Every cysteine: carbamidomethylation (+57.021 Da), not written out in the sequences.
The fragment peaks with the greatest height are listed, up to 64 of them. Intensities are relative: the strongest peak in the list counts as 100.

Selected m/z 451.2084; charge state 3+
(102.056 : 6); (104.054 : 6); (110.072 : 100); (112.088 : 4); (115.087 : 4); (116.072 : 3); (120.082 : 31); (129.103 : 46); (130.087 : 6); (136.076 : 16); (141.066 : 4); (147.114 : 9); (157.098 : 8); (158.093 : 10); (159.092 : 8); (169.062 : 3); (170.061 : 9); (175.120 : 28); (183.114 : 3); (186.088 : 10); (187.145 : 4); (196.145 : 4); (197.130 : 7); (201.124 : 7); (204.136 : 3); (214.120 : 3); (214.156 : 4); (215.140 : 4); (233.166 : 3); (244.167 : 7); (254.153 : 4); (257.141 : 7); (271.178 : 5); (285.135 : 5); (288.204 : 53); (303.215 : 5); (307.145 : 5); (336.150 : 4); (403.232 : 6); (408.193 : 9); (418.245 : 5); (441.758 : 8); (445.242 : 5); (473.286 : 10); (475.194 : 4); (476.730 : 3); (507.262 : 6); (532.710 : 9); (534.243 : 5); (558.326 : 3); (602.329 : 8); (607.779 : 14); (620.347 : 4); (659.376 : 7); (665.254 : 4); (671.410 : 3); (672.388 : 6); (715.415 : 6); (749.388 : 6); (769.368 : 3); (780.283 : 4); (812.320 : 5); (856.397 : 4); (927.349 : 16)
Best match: HFDRDYDDLR
Confidence: 0.99
Modifications: none; Chemical formula: C58H82N18O20; Calculated mass: 1350.5953 Da; Mass error: +6.0 ppm; Matched intensity: 50%; Cleavages seen: 7 of 9; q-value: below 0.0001; Protein's organism: Candida albicans; Precursor neutral mass: 1350.603 Da; Order not shown by the fragments: R4-D5, Y6-D7
Annotation:
- 110.072: immonium H
- 112.088: immonium R-NH3
- 120.082: immonium F
- 136.076: immonium Y
- 158.093: y1-NH3
- 175.120: y1
- 257.141: a2
- 271.178: y2-NH3
- 285.135: b2
- 288.204: y2
- 336.150: b5++
- 403.232: y3
- 475.194: b7++
- 476.730: y7++
- 532.710: b8++
- 534.243: y8++
- 607.779: y9++

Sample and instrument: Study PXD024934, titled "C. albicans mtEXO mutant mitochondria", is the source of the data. organism=Candida albicans. Isolated mitochondria; filter-aided sample preparation with trypsin digestion on 30 kDa spin filters; LC-MS/MS on an LTQ Orbitrap Elite. Conditions of this sample: material: isolated mitochondria; extract: FASP trypsin digest. The proteins had been digested by trypsin. Mass spectrometer LTQ Orbitrap Elite, fragmentation HCD.